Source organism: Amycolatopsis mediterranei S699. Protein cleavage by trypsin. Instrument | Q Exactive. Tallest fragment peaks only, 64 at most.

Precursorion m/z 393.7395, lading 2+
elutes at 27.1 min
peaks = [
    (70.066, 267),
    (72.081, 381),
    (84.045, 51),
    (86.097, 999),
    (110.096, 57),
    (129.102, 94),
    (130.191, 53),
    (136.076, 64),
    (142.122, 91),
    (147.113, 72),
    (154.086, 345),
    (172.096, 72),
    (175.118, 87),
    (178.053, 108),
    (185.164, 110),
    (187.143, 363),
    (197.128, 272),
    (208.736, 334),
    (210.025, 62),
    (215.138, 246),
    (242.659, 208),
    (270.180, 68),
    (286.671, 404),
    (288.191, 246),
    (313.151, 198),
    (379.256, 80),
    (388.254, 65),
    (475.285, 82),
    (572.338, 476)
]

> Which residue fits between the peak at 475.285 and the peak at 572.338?
The gap is 97.053, which matches proline (P), residue mass 97.053.

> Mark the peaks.
70.066: immonium P
86.097: immonium L/I
129.102: y(1)-H2O
147.113: y(1)
187.143: a(2)
197.128: b(2)-H2O
215.138: b(2)
286.671: y(6)++
313.151: int PSGA
388.254: y(4)
475.285: y(5)
572.338: y(6)

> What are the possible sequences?
LTPSGALK (confidence 95%)

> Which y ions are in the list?
y1, y4, y5 and y6.

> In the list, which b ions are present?
b2.

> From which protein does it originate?
Integral membrane protein MviN (RAM_47945, A0A9R0UEC5), residues 176 to 183.